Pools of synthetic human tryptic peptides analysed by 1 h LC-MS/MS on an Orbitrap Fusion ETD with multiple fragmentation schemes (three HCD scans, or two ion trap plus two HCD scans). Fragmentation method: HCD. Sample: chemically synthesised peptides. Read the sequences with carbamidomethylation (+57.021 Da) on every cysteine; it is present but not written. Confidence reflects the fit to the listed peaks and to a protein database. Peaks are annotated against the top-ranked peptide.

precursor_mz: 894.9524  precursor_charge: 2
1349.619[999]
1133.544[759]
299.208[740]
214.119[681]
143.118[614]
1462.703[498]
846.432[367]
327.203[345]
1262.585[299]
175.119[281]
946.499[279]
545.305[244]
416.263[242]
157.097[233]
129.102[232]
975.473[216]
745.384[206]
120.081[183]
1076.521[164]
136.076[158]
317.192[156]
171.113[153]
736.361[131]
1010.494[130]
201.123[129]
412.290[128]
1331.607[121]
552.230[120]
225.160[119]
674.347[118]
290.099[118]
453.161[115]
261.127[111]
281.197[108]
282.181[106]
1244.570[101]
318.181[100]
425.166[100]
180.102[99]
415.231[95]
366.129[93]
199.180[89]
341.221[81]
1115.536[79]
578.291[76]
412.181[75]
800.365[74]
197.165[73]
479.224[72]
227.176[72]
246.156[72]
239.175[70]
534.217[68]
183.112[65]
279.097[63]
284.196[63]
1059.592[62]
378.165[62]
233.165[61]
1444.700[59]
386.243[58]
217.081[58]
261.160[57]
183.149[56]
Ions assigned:
  1349.619 y13+
  1133.544 y11+
  299.208 a4+
  214.119 b3+
  143.118 internal GI-CO
  1462.703 y14+
  846.432 y8+
  327.203 b4+
  1262.585 y12+
  175.119 y1+
  545.305 y5+
  416.263 y4+
  157.097 b2+
  129.102 a2+
  975.473 y9+
  745.384 y7+
  1076.521 y10+
  317.192 y3+
  171.113 internal GI
  201.123 internal IS
  1331.607 y13-H2O+
  674.347 y6+
  1244.570 y12-H2O+
  199.180 internal II-CO
  227.176 internal II
  246.156 y2+
  183.112 internal IS-H2O
  284.196 internal GII
  1444.700 y14-H2O+
  217.081 internal SE
Best match: GVGIISEGTETAEEVAAR [99%]
Formula: C74H125N21O30; Calculated mass: 1787.8901 Da; Explained intensity: 71%; Cleavages seen: 16 of 17; Observed mass: 1787.890 Da; Order not shown by the fragments: G1-V2